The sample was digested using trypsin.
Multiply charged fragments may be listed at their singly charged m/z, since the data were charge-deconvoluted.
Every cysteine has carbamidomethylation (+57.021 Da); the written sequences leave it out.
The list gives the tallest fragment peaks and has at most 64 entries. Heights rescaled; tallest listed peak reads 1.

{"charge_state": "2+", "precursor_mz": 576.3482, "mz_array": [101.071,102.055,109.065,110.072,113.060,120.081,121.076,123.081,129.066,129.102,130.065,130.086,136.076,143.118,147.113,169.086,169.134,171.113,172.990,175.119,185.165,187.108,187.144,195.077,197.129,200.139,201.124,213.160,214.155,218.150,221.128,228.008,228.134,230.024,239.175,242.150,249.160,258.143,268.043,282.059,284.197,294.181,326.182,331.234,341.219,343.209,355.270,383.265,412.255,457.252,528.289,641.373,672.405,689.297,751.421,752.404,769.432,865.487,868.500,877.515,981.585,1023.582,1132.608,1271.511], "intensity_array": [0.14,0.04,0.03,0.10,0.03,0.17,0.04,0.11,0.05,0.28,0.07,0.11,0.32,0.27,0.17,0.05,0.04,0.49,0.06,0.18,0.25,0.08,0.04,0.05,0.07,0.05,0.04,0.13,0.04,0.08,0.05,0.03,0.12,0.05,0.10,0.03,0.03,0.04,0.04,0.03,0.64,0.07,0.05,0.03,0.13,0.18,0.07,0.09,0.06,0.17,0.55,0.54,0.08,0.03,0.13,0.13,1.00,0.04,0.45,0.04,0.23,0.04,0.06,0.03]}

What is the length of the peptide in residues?
The peptide is 11 residues long.

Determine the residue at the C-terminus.
Arginine, i.e. R.

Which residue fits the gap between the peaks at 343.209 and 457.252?
Taking the difference yields 114.043, in agreement with asparagine (N), residue mass 114.043.

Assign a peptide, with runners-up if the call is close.
AVLVQIANPAR 0.99

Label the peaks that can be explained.
101.071 -> Imm-Q; 143.118 -> a2; 171.113 -> b2; 175.119 -> y1; 185.165 -> int(VL-CO); 200.139 -> int(VQ-CO); 213.160 -> int(VL); 214.155 -> int(QI-CO); 228.134 -> int(VQ); 242.150 -> int(QI); 284.197 -> b3; 326.182 -> y3-NH3; 341.219 -> int(LVQ); 343.209 -> y3; 355.270 -> a4; 383.265 -> b4; 412.255 -> int(VQIA); 457.252 -> y4; 528.289 -> y5; 641.373 -> y6; 752.404 -> y7-NH3; 769.432 -> y7; 868.500 -> y8; 981.585 -> y9

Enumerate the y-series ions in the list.
y1, y3, y4, y5, y6, y7, y8 and y9.

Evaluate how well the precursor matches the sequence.
The m/z calculates to 576.3484, so the error is -0.3 ppm.

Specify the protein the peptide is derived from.
alpha,alpha-trehalose-phosphate synthase (UDP-forming) (LOC104249450, A0A1U7YJB0, Nicotiana sylvestris), residues 370 to 380; number of other genes with the same peptide: 1.

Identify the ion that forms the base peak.
The peak at m/z 769.432 is the ion y7, which here means the last 7 residues (QIANPAR), charge 1+.